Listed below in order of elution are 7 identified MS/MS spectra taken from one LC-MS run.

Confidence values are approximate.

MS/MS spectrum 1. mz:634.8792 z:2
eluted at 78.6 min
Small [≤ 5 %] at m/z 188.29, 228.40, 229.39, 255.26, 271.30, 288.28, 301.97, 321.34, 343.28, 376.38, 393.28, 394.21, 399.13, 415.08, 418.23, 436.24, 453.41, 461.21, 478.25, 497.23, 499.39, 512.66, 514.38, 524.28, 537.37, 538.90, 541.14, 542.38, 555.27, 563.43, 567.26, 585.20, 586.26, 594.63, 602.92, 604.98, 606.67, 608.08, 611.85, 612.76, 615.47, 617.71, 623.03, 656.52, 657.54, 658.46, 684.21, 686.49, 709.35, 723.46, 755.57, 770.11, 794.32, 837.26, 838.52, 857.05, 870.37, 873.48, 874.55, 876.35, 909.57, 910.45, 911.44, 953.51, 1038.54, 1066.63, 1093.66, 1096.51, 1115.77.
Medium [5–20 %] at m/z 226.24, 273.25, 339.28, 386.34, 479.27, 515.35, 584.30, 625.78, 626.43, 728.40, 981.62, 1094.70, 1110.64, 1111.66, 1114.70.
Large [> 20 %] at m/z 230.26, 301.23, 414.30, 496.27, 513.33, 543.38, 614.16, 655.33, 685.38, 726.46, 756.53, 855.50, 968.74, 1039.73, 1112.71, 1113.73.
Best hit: (+229.16)-ALEAAAPQLR (99%)
Elemental formula: C53[13C]4H98N15[15N]O16 | Error: -1.0 ppm | Bond coverage: 8 of 9 | Species: Paratrimastix pyriformis | Order not fixed by the main ion series: P7-Q8
What each peak is: y2-NH3 (271.30) | a1 (273.25) | y2 (288.28) | b1 (301.23) | a2 (386.34) | b2 (414.30) | y4-NH3 (496.27) | y4-NH3 M+1 (497.23) | y4 (513.33) | y4 M+1 (514.38) | a3 (515.35) | b3 (543.38) | y5-NH3 (567.26) | y5 (584.30) | y5 M+1 (585.20) | p-H2O++ (625.78) | y6 (655.33) | y6 M+1 (656.52) | b5 (685.38) | b5 M+1 (686.49) | y7 (726.46) | b6 (756.53) | y8 (855.50) | y9 (968.74) | b8 (981.62) | b9 (1094.70)

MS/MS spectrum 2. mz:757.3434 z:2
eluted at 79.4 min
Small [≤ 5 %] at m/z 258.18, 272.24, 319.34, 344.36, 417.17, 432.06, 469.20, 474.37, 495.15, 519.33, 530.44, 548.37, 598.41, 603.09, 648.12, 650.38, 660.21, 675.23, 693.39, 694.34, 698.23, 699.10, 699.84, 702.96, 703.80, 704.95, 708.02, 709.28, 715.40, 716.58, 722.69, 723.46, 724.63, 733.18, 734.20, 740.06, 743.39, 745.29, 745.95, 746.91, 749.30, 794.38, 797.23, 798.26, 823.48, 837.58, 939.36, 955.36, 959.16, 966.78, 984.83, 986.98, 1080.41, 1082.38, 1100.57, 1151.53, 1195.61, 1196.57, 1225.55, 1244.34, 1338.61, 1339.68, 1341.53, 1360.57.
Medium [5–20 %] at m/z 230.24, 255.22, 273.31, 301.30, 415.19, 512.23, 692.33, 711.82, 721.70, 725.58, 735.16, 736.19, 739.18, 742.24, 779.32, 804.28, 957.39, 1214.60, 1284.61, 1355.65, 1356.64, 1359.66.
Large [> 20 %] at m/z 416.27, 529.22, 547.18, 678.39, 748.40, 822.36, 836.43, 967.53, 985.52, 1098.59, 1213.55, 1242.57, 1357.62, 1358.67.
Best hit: (+229.16)-ADMMGSYPC(+57.02)PR (99%)
Elemental formula: C60[13C]4H101N16[15N]O19S3 | Error: -0.3 ppm | Bond coverage: 8 of 10 | Species: Paratrimastix pyriformis | Order not fixed by the main ion series: P8-C9, P10-R11
What each peak is: y2-NH3 (255.22) | y2 (272.24) | a1 (273.31) | b1 (301.30) | y3-NH3 (415.19) | b2 (416.27) | b2 M+1 (417.17) | y4-NH3 (512.23) | a3 (519.33) | y4 (529.22) | b3 (547.18) | b3 M+1 (548.37) | a4 (650.38) | b4 (678.39) | y5 (692.33) | y5 M+1 (693.39) | p-H2O++ (748.40) | y6 (779.32) | a6 (794.38) | b6 (822.36) | b6 M+1 (823.48) | y7 (836.43) | y7 M+1 (837.58) | y8 (967.53) | b7 (985.52) | y9 (1098.59) | y10 (1213.55) | b9 (1242.57)

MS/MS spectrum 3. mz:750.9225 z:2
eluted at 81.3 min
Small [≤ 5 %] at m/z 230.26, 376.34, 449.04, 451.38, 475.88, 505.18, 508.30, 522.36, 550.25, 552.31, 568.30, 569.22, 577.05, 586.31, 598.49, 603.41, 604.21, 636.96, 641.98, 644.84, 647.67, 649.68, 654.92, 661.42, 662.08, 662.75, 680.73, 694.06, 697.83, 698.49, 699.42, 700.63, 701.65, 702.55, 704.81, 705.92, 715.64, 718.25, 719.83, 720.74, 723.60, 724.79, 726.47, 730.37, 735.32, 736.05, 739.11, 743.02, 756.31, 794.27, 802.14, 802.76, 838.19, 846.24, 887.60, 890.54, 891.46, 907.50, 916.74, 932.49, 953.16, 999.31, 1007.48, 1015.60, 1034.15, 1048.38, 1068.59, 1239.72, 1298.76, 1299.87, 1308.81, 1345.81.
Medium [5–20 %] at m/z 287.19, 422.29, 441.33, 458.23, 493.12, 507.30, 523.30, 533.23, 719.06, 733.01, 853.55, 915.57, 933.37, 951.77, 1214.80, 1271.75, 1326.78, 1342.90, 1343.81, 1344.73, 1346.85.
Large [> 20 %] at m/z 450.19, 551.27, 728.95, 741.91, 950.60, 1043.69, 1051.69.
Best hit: (+229.16)-GYTPPGLQPVSR (99%)
Elemental formula: C65[13C]4H110N17[15N]O19 | Error: +0.4 ppm | Bond coverage: 8 of 11 | Species: Paratrimastix pyriformis | Order not fixed by the main ion series: P5-L7, P9-V10
What each peak is: b1 (287.19) | a2 (422.29) | y4-NH3 (441.33) | b2 (450.19) | b2 M+1 (451.38) | y4 (458.23) | y9++ (475.88) | a3 (523.30) | b3-H2O (533.23) | b3 (551.27) | b3 M+1 (552.31) | y5 (586.31) | p-H2O++ (741.91) | y8 (853.55) | a7 (887.60) | b7 (915.57) | b7 M+1 (916.74) | y9-H2O (932.49) | y9 (950.60) | y9 M+1 (951.77) | a8 (1015.60) | b8 (1043.69) | y10 (1051.69) | y11 (1214.80) | b10 (1239.72) | b11 (1326.78)

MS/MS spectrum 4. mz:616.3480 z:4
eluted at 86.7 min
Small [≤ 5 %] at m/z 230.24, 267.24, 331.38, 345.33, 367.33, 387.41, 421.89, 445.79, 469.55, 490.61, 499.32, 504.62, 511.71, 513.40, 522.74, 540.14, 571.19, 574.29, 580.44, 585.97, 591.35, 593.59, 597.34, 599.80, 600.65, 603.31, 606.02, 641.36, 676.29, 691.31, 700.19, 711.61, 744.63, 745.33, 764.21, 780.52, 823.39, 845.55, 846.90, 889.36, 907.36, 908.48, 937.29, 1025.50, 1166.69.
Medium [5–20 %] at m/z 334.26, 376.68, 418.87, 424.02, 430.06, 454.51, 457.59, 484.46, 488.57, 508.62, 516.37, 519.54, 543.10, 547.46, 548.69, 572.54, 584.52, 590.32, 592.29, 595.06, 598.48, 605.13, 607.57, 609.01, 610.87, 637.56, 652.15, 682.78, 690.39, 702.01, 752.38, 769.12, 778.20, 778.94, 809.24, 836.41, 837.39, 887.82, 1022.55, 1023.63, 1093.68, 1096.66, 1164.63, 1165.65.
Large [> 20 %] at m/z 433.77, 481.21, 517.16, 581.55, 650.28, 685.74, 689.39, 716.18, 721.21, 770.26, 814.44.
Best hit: (+229.16)-TVC(+57.02)VFADAAHEGEIK(+229.16)K(+229.16) (99%)
Elemental formula: C101[13C]12H183N24[15N]3O31S | Error: +0.9 ppm | Bond coverage: 12 of 15 | Species: Paratrimastix pyriformis | Order not fixed by the main ion series: T1-V2, I14-K16
What each peak is: b5++ (418.87) | y3++ (424.02) | b2 (430.06) | b6++ (454.51) | y8+++ (457.59) | y9+++ (481.21) | y4++ (488.57) | y5++ (517.16) | y10+++ (519.54) | y6++ (581.55) | b3 (590.32) | b3 M+1 (591.35) | y12+++ (592.29) | y7++ (650.28) | y8++ (685.74) | b4 (689.39) | b4 M+1 (690.39) | b11++ (716.18) | y9++ (721.21) | y10++ (778.94) | y11++ (814.44) | b5 (836.41) | y12++ (887.82) | b6 (907.36) | b7 (1022.55) | b7 M+1 (1023.63) | b8 (1093.68) | b9 (1164.63) | b9 M+1 (1165.65)

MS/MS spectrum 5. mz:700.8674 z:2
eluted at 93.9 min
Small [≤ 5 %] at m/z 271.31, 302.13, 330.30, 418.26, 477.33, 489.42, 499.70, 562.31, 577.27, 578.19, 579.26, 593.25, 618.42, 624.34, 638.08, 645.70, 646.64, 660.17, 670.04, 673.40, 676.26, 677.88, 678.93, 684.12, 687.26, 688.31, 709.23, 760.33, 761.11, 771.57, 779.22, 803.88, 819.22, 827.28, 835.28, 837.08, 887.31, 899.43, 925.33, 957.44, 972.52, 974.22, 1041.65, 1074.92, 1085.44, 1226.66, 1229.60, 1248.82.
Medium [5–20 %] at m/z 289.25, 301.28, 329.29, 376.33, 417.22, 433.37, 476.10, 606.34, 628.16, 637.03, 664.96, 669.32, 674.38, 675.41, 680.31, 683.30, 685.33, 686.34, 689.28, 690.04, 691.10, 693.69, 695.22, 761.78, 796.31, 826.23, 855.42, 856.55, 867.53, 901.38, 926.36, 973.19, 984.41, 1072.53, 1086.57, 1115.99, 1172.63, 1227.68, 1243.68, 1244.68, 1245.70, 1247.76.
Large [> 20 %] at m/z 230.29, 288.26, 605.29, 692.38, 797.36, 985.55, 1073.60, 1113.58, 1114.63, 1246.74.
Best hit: (+229.16)-VFESYEEIR (99%)
Elemental formula: C61[13C]4H98N13[15N]O20 | Error: +1.1 ppm | Bond coverage: 7 of 8 | Species: Paratrimastix pyriformis | Order not fixed by the main ion series: S4-Y5
What each peak is: y2 (288.26) | a1 (301.28) | b1 (329.29) | y3 (417.22) | y3 M+1 (418.26) | b2 (476.10) | a3 (577.27) | b3 (605.29) | b3 M+1 (606.34) | b4-H2O (674.38) | y6 (796.31) | b5 (855.42) | y7 (925.33) | b6 (984.41) | y8 (1072.53) | b7 (1113.58) | b8 (1226.66)

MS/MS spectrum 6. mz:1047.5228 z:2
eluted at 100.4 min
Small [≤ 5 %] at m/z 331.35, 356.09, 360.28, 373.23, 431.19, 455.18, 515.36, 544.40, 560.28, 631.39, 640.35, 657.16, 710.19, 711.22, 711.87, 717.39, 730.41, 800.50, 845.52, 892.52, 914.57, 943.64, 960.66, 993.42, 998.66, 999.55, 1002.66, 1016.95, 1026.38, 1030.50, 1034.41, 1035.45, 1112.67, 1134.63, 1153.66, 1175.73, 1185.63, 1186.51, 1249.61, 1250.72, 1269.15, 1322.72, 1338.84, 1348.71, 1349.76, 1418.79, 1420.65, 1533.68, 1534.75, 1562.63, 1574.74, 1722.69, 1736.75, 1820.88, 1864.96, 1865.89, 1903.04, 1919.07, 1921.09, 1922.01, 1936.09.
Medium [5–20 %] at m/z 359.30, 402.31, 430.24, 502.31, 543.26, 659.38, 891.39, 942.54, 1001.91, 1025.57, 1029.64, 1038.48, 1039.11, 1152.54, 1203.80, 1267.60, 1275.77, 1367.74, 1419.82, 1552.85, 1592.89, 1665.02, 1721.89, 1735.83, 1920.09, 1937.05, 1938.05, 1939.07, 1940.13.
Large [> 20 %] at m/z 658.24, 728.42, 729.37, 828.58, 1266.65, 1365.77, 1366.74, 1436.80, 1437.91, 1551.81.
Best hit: (+229.16)-EAIDAVNTC(+57.02)YPEEVVR (99%)
Elemental formula: C87[13C]4H145N22[15N]O31S | Error: +0.4 ppm | Bond coverage: 14 of 15 | Species: Paratrimastix pyriformis | Order not fixed by the main ion series: T8-C9
What each peak is: a1 (331.35) | b1 (359.30) | b1 M+1 (360.28) | y3 (373.23) | a2 (402.31) | b2 (430.24) | b2 M+1 (431.19) | y4 (502.31) | a3 (515.36) | b3 (543.26) | b3 M+1 (544.40) | y5 (631.39) | b4 (658.24) | b4 M+1 (659.38) | y6 (728.42) | b5 (729.37) | b5 M+1 (730.41) | a6 (800.50) | b6 (828.58) | y7 (891.39) | y7 M+1 (892.52) | b7 (942.54) | b7 M+1 (943.64) | b8-H2O (1025.57) | b8-H2O M+1 (1026.38) | y8-NH3 (1034.41) | y8-NH3 M+1 (1035.45) | p-H2O++ (1038.48) | y9 (1152.54) | y9 M+1 (1153.66) | b9-H2O (1185.63) | b9 (1203.80) | y10-NH3 (1249.61) | y10-NH3 M+1 (1250.72) | y10 (1266.65) | y10 M+1 (1267.60) | b10-NH3 (1349.76) | y11 (1365.77) | b10 (1366.74) | b10 M+1 (1367.74) | y12-H2O (1418.79) | y12-NH3 (1419.82) | y12-NH3 M+1 (1420.65) | y12 (1436.80) | y12 M+1 (1437.91) | y13-NH3 (1534.75) | y13 (1551.81) | y13 M+1 (1552.85) | b12 (1592.89) | y14 (1665.02) | b13 (1721.89) | b13 M+1 (1722.69) | y15 (1735.83) | y15 M+1 (1736.75) | b14 (1820.88) | b15 (1920.09) | b15 M+1 (1921.09)

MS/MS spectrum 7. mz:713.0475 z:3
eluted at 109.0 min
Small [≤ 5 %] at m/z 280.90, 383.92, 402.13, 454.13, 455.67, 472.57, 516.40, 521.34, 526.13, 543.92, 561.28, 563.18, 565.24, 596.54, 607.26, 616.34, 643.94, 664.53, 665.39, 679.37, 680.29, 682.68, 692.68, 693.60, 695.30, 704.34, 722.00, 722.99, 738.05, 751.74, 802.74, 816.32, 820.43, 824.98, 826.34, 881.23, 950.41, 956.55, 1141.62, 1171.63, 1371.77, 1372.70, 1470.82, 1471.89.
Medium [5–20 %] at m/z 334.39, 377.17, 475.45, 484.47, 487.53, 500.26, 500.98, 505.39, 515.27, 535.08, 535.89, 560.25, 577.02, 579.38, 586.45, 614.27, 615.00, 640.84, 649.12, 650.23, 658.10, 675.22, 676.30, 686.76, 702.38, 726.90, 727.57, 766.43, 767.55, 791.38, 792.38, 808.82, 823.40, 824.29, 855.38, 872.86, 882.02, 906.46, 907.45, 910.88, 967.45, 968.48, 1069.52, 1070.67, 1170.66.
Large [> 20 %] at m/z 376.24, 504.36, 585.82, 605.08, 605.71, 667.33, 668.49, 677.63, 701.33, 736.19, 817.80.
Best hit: (+229.16)-DAVYLDYTGSGVYQK(+229.16) (99%)
Elemental formula: C92[13C]8H151N19[15N]2O30 | Error: +2.9 ppm | Bond coverage: 11 of 14 | Species: Paratrimastix pyriformis | Order not fixed by the main ion series: D1-V3, Y4-L5
What each peak is: y1 (376.24) | y1 M+1 (377.17) | y7++ (484.47) | y2 (504.36) | y2 M+1 (505.39) | b3 (515.27) | b3 M+1 (516.40) | y8++ or b7++ (535.08) | b8++ (585.82) | b9++ (614.27) | y9++ (616.34) | b10++ (658.10) | y3 (667.33) | y3 M+1 (668.49) | b11-H2O++ (677.63) | b11++ (686.76) | b12-H2O++ (726.90) | b12++ (736.19) | y4 (766.43) | y4 M+1 (767.55) | b5 (791.38) | b13++ (817.80) | y5 (823.40) | y5 M+1 (824.29) | b6 (906.46) | b6 M+1 (907.45) | y7 (967.45) | y7 M+1 (968.48) | b7 (1069.52) | b7 M+1 (1070.67) | b8 (1170.66) | b8 M+1 (1171.63) | b11 (1371.77) | b12 (1470.82) | b12 M+1 (1471.89)

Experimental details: This sample is of Paratrimastix pyriformis origin. The sample: material: cells; tmt channels: differential centrifugation subcellular fractions (LOPIT). Proteolysis was carried out with trypsin. Recorded with CID fragmentation (instrument: Orbitrap Fusion). Fragment m/z values are accurate only to about 0.5.